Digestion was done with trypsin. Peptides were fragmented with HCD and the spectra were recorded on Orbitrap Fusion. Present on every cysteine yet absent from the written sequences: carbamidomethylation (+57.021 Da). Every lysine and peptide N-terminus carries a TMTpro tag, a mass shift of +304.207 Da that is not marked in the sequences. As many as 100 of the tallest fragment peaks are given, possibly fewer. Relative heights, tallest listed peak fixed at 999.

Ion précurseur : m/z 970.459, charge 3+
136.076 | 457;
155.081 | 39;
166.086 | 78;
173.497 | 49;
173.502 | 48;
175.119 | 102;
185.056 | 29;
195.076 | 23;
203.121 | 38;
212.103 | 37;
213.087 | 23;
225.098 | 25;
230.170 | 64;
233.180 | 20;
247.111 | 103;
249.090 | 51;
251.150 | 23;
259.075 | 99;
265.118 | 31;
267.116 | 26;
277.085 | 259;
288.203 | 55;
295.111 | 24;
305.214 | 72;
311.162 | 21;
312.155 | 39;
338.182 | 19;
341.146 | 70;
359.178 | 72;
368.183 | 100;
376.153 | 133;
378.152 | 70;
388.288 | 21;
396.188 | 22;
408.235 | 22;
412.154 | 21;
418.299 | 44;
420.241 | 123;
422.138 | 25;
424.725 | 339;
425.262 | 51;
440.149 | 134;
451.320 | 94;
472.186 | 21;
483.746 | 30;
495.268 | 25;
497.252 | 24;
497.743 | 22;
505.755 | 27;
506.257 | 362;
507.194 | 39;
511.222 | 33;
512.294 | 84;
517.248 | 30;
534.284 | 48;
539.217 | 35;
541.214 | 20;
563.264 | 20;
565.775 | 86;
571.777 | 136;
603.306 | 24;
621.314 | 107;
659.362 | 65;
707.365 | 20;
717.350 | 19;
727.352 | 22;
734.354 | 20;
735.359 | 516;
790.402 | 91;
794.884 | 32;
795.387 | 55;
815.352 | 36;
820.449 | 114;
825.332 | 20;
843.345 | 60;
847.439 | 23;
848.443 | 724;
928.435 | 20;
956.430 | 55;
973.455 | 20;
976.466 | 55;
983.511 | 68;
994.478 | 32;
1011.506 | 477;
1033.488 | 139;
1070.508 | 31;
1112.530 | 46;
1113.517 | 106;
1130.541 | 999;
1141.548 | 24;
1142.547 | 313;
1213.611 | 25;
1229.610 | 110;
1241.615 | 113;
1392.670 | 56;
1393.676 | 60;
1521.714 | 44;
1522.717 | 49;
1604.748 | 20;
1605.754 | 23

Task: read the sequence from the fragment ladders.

A precursor at m/z 970.459 with charge 3+ means a neutral mass of 2908.355 Da.

Stepping through the y ions from the C-terminus, beginning from water plus a proton (19.018):
y1 175.119: +156.101 = R
y2 288.203: +113.084 = L/I
y3 425.262: +137.059 = H
y4 512.294: +87.032 = S
y5 659.362: +147.068 = F
y6 790.402: +131.040 = M
y(n) 976.466: +186.064 = a gap that fits W, or A + D, or E + G (order open)
y(n) 1033.488: +57.022 = G
y(n) 1130.541: +97.053 = P
y(n) 1229.610: +99.069 = V
y(n) 1392.670: +163.060 = Y
y(n) 1521.714: +129.044 = E
Interval from the last y ion to the full peptide (MH+): 1387.65 = a gap of unknown composition

Start at 1.007 (a proton) and follow the b series from the N-terminus:
b1 420.241: +419.234 = D with the terminal +304.21
b2 534.284: +114.043 = N
b3 621.314: +87.030 = S
b4 735.359: +114.045 = N
b5 848.443: +113.084 = L/I
b6 1011.506: +163.063 = Y
b7 1142.547: +131.041 = M
b8 1241.615: +99.068 = V

Given the precursor mass, the b ion at 1241.615 and the y ion at 1521.714 break bonds that are 147.04 apart: M(+15.99)

From these steps alone: DNSNLYMVM[+15.9949]EYVPG<186.064>MFSHLR. L = Leu or Ile.

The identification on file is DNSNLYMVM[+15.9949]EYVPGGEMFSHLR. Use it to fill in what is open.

- GE: calculated 186.064, observed 186.064
The whole peptide comes to 2908.352 Da, against 2908.355 measured.

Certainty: 0.99
Identified fragments:
136.076,immonium Y
155.081,internal PG
175.119,y1
212.103,internal PGG
225.098,internal SH
247.111,internal VM[+15.9949]
249.090,internal M[+15.9949]E-28
251.150,internal HL
259.075,internal M[+15.9949]E-18
267.116,internal YM-28
277.085,internal M[+15.9949]E
288.203,y2
295.111,internal YM
305.214,tag ion
338.182,internal SHL
341.146,internal PGGE
376.153,internal VM[+15.9949]E
378.152,internal MVM[+15.9949]
408.235,y3-17
420.241,b1
422.138,internal M[+15.9949]EY-18
425.262,y3
440.149,internal M[+15.9949]EY
472.186,internal PGGEM
495.268,y4-17
507.194,internal MVM[+15.9949]E
512.294,y4
517.248,y9(2+)
534.284,b2
539.217,internal VM[+15.9949]EY
541.214,internal YMVM[+15.9949]
565.775,y10(2+)
603.306,b3-18
621.314,b3
659.362,y5
707.365,a4
717.350,b4-18
735.359,b4
790.402,y6
820.449,a5
848.443,b5
976.466,y8
983.511,a6
994.478,b6-17
1011.506,b6
1033.488,y9
1112.530,y10-18
1113.517,y10-17
1130.541,y10
1142.547,b7
1229.610,y11
1241.615,b8
1392.670,y12
1393.676,y12 iso1
1521.714,y13
1522.717,y13 iso1
1604.748,y14-64
1605.754,y14-64 iso1